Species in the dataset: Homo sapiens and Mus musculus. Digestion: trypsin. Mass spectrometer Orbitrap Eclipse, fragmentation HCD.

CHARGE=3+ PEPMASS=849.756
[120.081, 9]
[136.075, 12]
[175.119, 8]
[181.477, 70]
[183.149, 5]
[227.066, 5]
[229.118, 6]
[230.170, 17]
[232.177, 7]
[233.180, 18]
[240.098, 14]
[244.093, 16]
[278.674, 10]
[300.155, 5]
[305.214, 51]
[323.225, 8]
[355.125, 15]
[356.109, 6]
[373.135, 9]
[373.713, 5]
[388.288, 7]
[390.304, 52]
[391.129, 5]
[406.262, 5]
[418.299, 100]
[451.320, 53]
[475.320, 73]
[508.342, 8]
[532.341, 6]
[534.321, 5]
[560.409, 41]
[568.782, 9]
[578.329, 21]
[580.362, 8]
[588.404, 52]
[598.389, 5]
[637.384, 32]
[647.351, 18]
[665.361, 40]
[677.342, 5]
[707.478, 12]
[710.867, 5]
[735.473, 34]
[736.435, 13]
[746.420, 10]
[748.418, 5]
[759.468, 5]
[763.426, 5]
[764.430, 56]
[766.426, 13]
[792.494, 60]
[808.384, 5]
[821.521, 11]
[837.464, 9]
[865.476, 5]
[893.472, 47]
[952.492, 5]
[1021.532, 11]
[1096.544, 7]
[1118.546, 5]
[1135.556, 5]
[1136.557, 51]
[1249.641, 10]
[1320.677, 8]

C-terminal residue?
K = lysine.

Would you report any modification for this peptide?
Yes - a TMTpro tag on the N-terminus, carbamidomethylation on C2 and a TMTpro tag on K18.

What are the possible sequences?
[TMTpro]-LC[Carbamidomethyl]SVEQDLAMGSDAEGEK[TMTpro]
Certainty: 0.99
Not ruled out: none close

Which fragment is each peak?
418.299: b1 | 764.430: b4 | 451.320: y1 | 390.304: a1 | 305.214: cleaved tag | 1136.557: b7 | 893.472: b5 | 665.361: b3 | 637.384: y3 | 578.329: b2 | 647.351: b3-H2O | 244.093: internal QD | 355.125: internal EQD-H2O | 766.426: y4 | 736.435: a4 | 1021.532: b6 | 746.420: b4-H2O | 1249.641: b8 | 837.464: y5 | 373.135: internal EQD | 580.362: y2 | 1320.677: b9 | 1096.544: y8 | 229.118: internal VE | 748.418: y4-H2O | 1118.546: b7-H2O | 865.476: a5 | 952.492: y6 | 391.129: internal MGSD | 300.155: internal DLA

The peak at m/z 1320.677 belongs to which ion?
The ion at m/z 1320.677 is b9, corresponding to the first 9 residues (LCSVEQDLA), charge 1+.